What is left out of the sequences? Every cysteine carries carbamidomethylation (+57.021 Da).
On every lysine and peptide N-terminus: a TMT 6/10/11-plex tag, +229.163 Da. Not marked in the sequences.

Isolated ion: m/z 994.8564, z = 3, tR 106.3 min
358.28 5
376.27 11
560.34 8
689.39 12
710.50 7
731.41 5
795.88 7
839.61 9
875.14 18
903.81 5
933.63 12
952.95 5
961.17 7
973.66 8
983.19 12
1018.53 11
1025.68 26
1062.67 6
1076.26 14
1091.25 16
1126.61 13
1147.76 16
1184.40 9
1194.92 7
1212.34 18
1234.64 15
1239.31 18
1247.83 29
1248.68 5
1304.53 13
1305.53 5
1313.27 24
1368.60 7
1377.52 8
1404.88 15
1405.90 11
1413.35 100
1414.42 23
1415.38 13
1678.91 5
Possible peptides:
  QMQNTGESEASGNKEMIEALK: 99%
Calculated monoisotopic mass: 2981.5407 Da | Intensity explained: 55% | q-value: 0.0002 | From protein: Interferon-induced protein with tetratricopeptide repeats 3 (IFIT3, O14879) | Organism: Homo sapiens | Neutral mass: 2981.547 Da | Order taken from the database: M2-N4, G6-E7, S8-E9, G12-N13, A19-L20
What each peak is: 1247.83 y19^2 or b19^2, 1025.68 b15^2, 1313.27 y20^2, 1212.34 b18^2, 875.14 y12^2, 1147.76 b17^2, 1091.25 b16^2, 1234.64 b9, 1076.26 y16^2, 1304.53 b20^2 or y20-18^2, 1126.61 y17^2, 983.19 y14^2, 689.39 y4, 933.63 y6, 376.27 y1, 1018.53 b7, 839.61 y11^2, 560.34 y3, 795.88 y10^2, 710.50 y8^2, 961.17 b14^2, 1062.67 y7, 731.41 b4

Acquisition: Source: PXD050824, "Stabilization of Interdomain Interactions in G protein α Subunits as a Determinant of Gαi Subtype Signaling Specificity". The sample comes from Homo sapiens. The digestion used trypsin. MS2 spectra: CID, acquired on Orbitrap Fusion. Expect fragment mass errors of up to 0.5 m/z.